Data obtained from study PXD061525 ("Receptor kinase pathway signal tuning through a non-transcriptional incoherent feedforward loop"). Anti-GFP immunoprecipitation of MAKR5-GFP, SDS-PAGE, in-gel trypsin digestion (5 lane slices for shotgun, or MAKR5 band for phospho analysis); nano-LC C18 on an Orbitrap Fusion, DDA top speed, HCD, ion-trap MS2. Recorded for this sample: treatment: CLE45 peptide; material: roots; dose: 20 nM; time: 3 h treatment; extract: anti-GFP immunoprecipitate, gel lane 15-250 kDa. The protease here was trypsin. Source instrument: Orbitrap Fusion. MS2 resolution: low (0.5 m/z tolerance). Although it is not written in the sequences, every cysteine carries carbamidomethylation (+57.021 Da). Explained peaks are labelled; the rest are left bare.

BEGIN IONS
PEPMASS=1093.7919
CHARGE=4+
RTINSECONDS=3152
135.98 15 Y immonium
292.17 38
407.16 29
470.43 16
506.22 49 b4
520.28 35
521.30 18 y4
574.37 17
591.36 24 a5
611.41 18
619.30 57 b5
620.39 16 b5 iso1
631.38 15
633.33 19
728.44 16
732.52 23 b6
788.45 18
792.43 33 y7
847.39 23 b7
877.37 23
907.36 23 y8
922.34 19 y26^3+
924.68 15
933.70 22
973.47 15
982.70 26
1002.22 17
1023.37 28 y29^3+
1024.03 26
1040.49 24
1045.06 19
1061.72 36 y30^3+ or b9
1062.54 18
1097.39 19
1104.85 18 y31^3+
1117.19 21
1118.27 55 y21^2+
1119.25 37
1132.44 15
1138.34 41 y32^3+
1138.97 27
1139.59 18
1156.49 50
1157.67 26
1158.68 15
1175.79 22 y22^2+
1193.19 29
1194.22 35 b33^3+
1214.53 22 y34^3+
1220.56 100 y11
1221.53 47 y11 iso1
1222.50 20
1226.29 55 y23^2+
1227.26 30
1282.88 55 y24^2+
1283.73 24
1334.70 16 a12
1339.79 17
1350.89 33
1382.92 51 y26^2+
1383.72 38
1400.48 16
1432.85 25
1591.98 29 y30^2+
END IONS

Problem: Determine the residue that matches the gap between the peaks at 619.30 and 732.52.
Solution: The gap is 113.22, which matches leucine or isoleucine (L/I), residue mass 113.08.

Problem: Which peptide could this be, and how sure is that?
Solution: VDYQLIDITEDGFVSLLTDSGGTKDDLKLPTDDGLTAQM(+15.99)R (0.99)

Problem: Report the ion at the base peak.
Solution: You are looking at y11 at m/z 1220.56, which corresponds to the last 11 residues (PTDDGLTAQMR), charge 1+.

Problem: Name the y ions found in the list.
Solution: y4, y7, y8, y11, y21, y22, y23, y24, y26, y29, y30, y31, y32 and y34.

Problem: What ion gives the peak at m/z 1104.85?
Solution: The peak at m/z 1104.85 is the ion y31^3+, which here means the last 31 residues (EDGFVSLLTDSGGTKDDLKLPTDDGLTAQMR), charge 3+.

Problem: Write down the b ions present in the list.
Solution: b4, b5, b6, b7 and b33.